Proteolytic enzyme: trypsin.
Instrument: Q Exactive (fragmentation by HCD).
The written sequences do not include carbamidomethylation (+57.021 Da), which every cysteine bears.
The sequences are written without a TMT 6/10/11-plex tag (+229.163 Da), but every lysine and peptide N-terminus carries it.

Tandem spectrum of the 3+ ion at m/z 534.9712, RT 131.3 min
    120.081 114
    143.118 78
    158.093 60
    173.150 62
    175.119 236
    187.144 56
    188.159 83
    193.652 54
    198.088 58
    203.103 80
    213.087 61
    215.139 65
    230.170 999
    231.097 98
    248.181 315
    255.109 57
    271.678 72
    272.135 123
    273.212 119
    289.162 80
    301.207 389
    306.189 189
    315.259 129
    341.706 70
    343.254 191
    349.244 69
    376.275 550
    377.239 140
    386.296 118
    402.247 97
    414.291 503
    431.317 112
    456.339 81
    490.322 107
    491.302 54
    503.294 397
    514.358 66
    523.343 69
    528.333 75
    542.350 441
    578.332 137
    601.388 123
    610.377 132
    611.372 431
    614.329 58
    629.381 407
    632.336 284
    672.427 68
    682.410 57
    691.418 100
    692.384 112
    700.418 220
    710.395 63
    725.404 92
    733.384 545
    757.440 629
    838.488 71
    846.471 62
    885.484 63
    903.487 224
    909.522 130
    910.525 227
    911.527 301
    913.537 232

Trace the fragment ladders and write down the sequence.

Precursor at m/z 534.9712 and 3+, hence neutral mass 1601.892 Da.

y series | from C-terminus | start H2O + H+ (19.018):
y1 175.119: +156.101 = R
y2 289.162: +114.043 = N
y3 402.247: +113.085 = L/I
y4 503.294: +101.047 = T
y5 632.336: +129.042 = E
y6 733.384: +101.048 = T
y7 846.471: +113.087 = L/I
y8 903.487: +57.016 = G
Gap between the last y ion and the whole peptide (MH+): 699.41 = a gap of unknown composition

b ions in order from the N-terminus, measured from a proton (1.007):
b1 301.207: +300.200 = A with the terminal +229.16
b2 414.291: +113.084 = L/I
b3 542.350: +128.059 = Q
b4 629.381: +87.031 = S
b5 700.418: +71.037 = A
b6 757.440: +57.022 = G

The matching sequence is AIQSAGLTETLNR, which has a calculated mass of 1601.894 Da. The ladders do not distinguish L from I.

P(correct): 0.99
Assignments: cleaved tag at 230.170 | b6 at 757.440 | y6 at 733.384 | b2 at 414.291 | b3 at 542.350 | b4-H2O at 611.372 | b4 at 629.381 | y4 at 503.294 | b1 at 301.207 | y5 at 632.336 | y1 at 175.119 | y8 at 903.487 | b5 at 700.418 | a4 at 601.388 | y2-NH3 at 272.135 | a1 at 273.212 | a2 at 386.296 | int(TE) at 231.097 | y3 at 402.247 | int(TE-CO) at 203.103 | y2 at 289.162 | a5 at 672.427 | a3 at 514.358 | int(LT) at 215.139 | y8-H2O at 885.484 | y7 at 846.471 | int(TE-H2O) at 213.087 | y1-NH3 at 158.093 | y5-H2O at 614.329 | b5-H2O at 682.410 | int(LT-CO) at 187.144